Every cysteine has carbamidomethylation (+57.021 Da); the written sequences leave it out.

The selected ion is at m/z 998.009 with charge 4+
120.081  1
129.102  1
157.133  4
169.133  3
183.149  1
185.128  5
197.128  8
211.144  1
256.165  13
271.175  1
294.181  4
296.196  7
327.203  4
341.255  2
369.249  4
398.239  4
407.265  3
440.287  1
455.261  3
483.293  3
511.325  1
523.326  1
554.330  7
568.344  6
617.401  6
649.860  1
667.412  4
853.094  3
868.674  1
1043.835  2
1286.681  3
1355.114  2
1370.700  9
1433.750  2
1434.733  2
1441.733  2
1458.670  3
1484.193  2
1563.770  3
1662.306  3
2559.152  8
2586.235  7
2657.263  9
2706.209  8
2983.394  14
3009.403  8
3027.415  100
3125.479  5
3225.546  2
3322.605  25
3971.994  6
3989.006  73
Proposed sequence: AIAIAAGVPVVPGTDAPITSLHEAHEFSNTYGFPIIFK with a calcium ion in place of two protons (+37.947 Da); the site is not settled, 40%
Precursor neutral mass: 3988.007 Da
Labelled peaks:
mz,ion
120.081,immonium F
129.102,y1-18
157.133,a2
169.133,internal-VP-28
183.149,internal-PI-28
185.128,b2
197.128,internal-VP
211.144,internal-PI
256.165,b3
294.181,y2
296.196,internal-VPV
327.203,internal-AIAA
341.255,a4
369.249,b4
407.265,y3
440.287,b5
511.325,b6
568.344,b7
617.401,y5
667.412,b8
1286.681,y11
1370.700,b15
1433.750,y12
1441.733,b16
3009.403,y27-18
3027.415,y27
3225.546,b32
3322.605,y30
3989.006,parent

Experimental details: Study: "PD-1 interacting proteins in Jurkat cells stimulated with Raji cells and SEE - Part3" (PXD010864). In terms of species, the sample is from Homo sapiens. Affinity purification-mass spectrometry of Twin-Strep-tagged PD-1 expressed in Jurkat T cells to define the PD-1 interactome after contact with Raji B cells, with or without PD-L1 and the superantigen SEE. Cells were lysed before or 2 and 5 min after contact, with untagged PD-1 Jurkat cells as specificity controls, in three biological replicates. The runs here are peak lists from data-dependent runs used for spectral library building. Sample details: strain: Jurkat T cells with Raji B cells; material: cell lysate; extract: Strep-Tactin affinity purification of PD-1 complexes. For digestion, trypsin was used. Instrument | Orbitrap Fusion Lumos. Fragment m/z values are singly charged equivalents where a charge could be assigned, and as recorded otherwise.